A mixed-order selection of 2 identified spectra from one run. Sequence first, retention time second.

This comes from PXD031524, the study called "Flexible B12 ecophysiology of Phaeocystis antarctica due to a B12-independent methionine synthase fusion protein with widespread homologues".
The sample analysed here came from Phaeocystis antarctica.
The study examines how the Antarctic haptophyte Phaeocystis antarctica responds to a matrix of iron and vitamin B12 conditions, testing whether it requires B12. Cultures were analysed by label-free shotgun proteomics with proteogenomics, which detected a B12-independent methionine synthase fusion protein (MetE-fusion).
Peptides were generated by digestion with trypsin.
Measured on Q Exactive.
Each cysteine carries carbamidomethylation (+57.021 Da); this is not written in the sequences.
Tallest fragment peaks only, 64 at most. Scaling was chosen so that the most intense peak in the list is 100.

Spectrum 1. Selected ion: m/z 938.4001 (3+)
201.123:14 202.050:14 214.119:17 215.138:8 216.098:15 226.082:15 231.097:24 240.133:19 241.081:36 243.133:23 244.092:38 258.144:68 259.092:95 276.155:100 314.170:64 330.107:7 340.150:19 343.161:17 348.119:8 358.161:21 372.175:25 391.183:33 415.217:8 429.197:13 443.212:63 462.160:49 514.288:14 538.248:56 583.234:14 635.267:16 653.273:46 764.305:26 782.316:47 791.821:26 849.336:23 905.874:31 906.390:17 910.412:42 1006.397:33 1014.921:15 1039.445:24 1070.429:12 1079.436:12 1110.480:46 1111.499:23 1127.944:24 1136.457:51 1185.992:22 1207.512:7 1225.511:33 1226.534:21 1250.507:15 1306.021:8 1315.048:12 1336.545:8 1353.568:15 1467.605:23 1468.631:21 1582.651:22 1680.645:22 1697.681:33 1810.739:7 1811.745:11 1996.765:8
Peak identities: y2 (276.16) | internal-EE (259.09) | y2-H2O (258.14) | b3 (314.17) | b4 (443.21) | y4 (538.25) | y18^2+ (1136.46) | internal-NEW[+31.9898] (462.16) | y6 (782.32) | y5 (653.27) | y9 (1110.48) | y7 (910.41) | internal-NE (244.09) | internal-EE-H2O (241.08) | y14 (1697.68) | y16-NH3^2+ (1006.40) | y3 (391.18) | y10 (1225.51) | y15^2+ (905.87) | y6-H2O (764.31) | y13^2+ (791.82) | internal-LEE (372.18) | y18-NH3^2+ (1127.94) | internal-EE-CO (231.10) | y8 (1039.45) | y14^2+ (849.34) | y12 (1467.61) | internal-LE (243.13) | y14-NH3 (1680.65) | y13 (1582.65) | y19^2+ (1185.99) | internal-EEV (358.16) | internal-EEV-H2O (340.15) | internal-EVN (343.16) | internal-VN (214.12) | y5-H2O (635.27) | y16^2+ (1014.92) | y20^2+ (1250.51) | internal-NE-H2O (226.08) | y11 (1353.57) | internal-NE-CO (216.10) | y17^2+ (1079.44) | y17-H2O^2+ (1070.43) | y21^2+ (1315.05) | y15 isotope (1811.75) | internal-LE-CO (215.14) | internal-EW[+31.9898] (348.12) | a4 (415.22) | y21-H2O^2+ (1306.02) | y11-NH3 (1336.55) | y15 (1810.74) | y10-H2O (1207.51) | internal-EW[+31.9898]-H2O (330.11)
Best match: ALEEVNEW[+31.9898]LDDNQDAEKEDFDEK (prob. 0.90)
RT: 69.7 min

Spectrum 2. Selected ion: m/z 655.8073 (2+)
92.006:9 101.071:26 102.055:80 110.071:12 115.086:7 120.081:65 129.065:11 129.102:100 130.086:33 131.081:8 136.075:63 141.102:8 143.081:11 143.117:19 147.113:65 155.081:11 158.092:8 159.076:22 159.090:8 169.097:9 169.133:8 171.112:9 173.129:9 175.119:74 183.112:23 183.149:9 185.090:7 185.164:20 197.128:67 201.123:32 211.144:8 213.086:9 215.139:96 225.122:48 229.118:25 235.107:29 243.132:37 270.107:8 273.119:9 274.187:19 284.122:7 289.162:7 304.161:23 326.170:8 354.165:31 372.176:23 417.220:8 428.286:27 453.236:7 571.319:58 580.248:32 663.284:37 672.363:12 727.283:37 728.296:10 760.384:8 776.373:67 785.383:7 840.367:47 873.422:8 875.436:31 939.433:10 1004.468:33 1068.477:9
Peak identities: a2 (215.14) | a1 (102.06) | y1 (175.12) | y6-CH4SO (776.37) | b2-H2O (225.12) | y6 (840.37) | y5 (727.28) | b2 (243.13) | y5-CH4SO (663.28) | y4 (580.25) | b3-H2O (354.17) | y7-CH4SO (875.44) | immonium Q (101.07) | b3 (372.18) | y7 (939.43) | y8 (1068.48) | y3 (417.22) | y1-NH3 (158.09) | y2 (289.16) | b4-H2O (453.24)
Best match: ELEVLM[+15.9949]M[+31.9898]QNR (prob. 0.90)
RT: 44.2 min